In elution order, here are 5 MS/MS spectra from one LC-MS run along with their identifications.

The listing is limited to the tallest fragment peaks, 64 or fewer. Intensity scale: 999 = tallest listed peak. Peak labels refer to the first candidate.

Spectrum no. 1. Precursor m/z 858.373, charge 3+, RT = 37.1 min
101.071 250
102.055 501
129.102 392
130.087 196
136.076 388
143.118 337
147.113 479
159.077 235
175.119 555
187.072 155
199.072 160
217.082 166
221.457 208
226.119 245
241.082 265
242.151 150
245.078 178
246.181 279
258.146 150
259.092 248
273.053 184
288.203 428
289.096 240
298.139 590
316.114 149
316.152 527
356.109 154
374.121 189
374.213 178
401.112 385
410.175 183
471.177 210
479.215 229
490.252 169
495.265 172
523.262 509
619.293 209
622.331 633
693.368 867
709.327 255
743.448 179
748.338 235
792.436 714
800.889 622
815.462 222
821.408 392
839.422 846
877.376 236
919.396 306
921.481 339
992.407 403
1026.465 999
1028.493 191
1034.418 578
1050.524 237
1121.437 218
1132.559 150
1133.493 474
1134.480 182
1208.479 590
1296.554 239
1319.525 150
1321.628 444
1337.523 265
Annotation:
693.368 b7
792.436 b8
622.331 b6
1208.479 y10
523.262 b5
102.055 imm E
147.113 y1
992.407 y8
129.102 y1-H2O
921.481 b9
246.181 y2
1337.523 y11
101.071 imm Q
1050.524 b10
877.376 y7
748.338 y6
619.293 y5
130.087 y1-NH3
374.121 int(EED)
410.175 b4
495.265 a5
490.252 y4
356.109 int(EED-H2O)
316.114 int(EDA)
Candidates:
1) SGQHLVAVEEDAESEDEEEEDVK, firm

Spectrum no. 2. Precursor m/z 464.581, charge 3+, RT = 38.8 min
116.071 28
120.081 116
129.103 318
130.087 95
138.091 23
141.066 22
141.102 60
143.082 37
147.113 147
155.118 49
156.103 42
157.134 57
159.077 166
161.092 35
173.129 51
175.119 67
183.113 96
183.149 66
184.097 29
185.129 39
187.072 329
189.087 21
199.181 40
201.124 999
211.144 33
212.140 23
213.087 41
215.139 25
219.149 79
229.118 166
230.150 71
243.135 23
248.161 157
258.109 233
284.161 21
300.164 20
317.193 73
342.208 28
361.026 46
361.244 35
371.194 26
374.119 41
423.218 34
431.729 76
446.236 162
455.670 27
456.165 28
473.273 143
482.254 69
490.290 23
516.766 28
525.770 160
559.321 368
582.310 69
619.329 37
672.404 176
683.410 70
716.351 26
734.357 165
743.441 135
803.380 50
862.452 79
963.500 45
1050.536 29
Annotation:
201.124 a2
129.103 y1-H2O
229.118 b2
734.357 y6
525.770 y9²⁺
248.161 y2
147.113 y1
130.087 y1-NH3
862.452 y7
431.729 y7²⁺
230.150 y2-H2O
482.254 y8²⁺
582.310 y10²⁺
963.500 y8
374.119 int(DEE)
619.329 y5
161.092 int(ST-CO)
361.244 y3
423.218 y7-NH3²⁺
1050.536 y9
516.766 y9-H2O²⁺
116.071 y2-NH3²⁺
716.351 y6-H2O
215.139 int(IT)
243.135 int(EI)
490.290 y4
189.087 int(ST)
Candidates:
1) DLLSTKDEEITK, firm

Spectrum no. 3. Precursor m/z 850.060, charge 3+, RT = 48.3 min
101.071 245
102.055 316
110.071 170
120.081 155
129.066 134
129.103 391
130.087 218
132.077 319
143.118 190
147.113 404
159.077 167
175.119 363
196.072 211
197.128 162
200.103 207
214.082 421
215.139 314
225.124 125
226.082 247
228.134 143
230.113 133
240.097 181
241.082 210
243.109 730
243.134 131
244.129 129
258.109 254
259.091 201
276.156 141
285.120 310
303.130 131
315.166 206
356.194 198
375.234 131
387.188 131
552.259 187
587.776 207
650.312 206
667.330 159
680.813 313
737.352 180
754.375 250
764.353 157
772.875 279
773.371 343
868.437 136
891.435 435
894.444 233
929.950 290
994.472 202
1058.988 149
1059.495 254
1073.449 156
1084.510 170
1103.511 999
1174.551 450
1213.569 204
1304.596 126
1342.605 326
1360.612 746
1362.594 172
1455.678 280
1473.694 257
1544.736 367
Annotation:
1103.511 y9
1360.612 y12
1174.551 y10
891.435 y7
214.082 b3-H2O
1544.736 y14
175.119 y1
773.371 y14²⁺ 13C
1342.605 y12-H2O
102.055 imm E
680.813 y12²⁺
285.120 b4-H2O
929.950 y18²⁺
1455.678 y13-H2O
772.875 y14²⁺
1473.694 y13
1059.495 y20²⁺ 13C
258.109 int(QE)
754.375 y6
101.071 imm Q
241.082 int(EE-H2O)
587.776 y10²⁺
200.103 int(AQ)
650.312 y5-NH3
315.166 int(ASGV)
994.472 y19²⁺
259.091 int(EE)
552.259 y9²⁺
240.097 int(QE-H2O)
737.352 y13²⁺
110.071 imm H
159.077 int(SA)
764.353 y14-NH3²⁺
1058.988 y20²⁺
228.134 int(GVA)
230.113 int(QE-CO)
375.234 y3
303.130 b4
244.129 y4-NH3²⁺
Candidates:
1) GSSAQEEASGVALGEAPDHSYESLR via the M+1 peak, good

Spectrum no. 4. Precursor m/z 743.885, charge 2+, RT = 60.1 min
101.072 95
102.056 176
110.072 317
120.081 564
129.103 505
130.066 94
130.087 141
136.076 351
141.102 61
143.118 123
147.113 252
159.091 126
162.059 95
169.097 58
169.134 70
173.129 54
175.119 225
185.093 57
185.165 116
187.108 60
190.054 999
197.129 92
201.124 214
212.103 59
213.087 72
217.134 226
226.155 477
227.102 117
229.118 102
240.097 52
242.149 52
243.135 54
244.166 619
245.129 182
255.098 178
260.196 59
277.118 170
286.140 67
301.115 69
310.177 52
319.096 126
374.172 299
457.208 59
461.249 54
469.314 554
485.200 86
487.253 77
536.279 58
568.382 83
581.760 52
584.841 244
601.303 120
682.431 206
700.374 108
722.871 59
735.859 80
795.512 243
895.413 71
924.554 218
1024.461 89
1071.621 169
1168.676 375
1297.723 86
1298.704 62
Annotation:
190.054 b1
244.166 y2
120.081 imm F
469.314 y4
129.103 y1-H2O
226.155 y2-H2O
1168.676 y10
374.172 int(EPF)
147.113 y1
584.841 y10²⁺
795.512 y7
217.134 int(PF-CO)
924.554 y8
682.431 y6
245.129 int(PF)
255.098 b2-CH4SO
102.056 imm E
277.118 int(FE)
1071.621 y9
130.087 y1-NH3
319.096 b2
601.303 int(PFEIN)
227.102 int(EP)
162.059 a1
197.129 int(VP)
1297.723 y11
568.382 y5
487.253 int(PFEI)
169.134 int(VP-CO)
243.135 int(EI)
Candidates:
1) (ac)-M(ox)EPFEINVPKPK, firm

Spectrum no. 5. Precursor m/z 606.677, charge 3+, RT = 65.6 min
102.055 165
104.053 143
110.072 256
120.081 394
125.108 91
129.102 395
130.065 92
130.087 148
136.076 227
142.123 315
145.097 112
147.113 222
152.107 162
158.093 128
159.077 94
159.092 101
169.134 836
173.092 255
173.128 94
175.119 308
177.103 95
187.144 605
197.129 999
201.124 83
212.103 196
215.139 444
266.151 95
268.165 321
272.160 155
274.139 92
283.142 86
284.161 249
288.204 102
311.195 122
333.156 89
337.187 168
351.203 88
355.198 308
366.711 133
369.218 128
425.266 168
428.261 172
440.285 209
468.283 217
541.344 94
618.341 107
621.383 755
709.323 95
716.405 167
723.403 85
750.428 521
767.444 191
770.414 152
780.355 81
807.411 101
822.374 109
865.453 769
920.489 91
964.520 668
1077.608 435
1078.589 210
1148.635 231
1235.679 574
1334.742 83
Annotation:
197.129 b2-H2O
865.453 y7
621.383 y5
964.520 y8
187.144 a2
1235.679 y11
750.428 y6
215.139 b2
1077.608 y9
268.165 b3-H2O
355.198 int(PVSA)
175.119 y1
110.072 imm H
173.092 int(TA)
284.161 int(PVS)
1148.635 y10
468.283 int(PVSAL)
425.266 y3
716.405 y13²⁺
102.055 imm E
272.160 int(SAL)
366.711 y6-H2O²⁺
158.093 y1-NH3
369.218 b4-H2O
311.195 y5²⁺
145.097 int(TA-CO)
618.341 y11²⁺
288.204 y2
266.151 int(PVS-H2O)
159.077 int(SA)
274.139 int(TAT)
723.403 b8-H2O
1334.742 y12
Candidates:
1) LTATPVSALVDEPVHIR, firm

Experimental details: Sample: Homo sapiens. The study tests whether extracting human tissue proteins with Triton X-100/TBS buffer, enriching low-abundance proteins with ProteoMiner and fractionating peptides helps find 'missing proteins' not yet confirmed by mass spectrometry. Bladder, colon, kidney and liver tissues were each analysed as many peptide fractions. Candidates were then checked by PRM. Conditions of this sample: material: liver tissue; method: LC-MS/MS, Q Exactive HF. Fragmentation by HCD.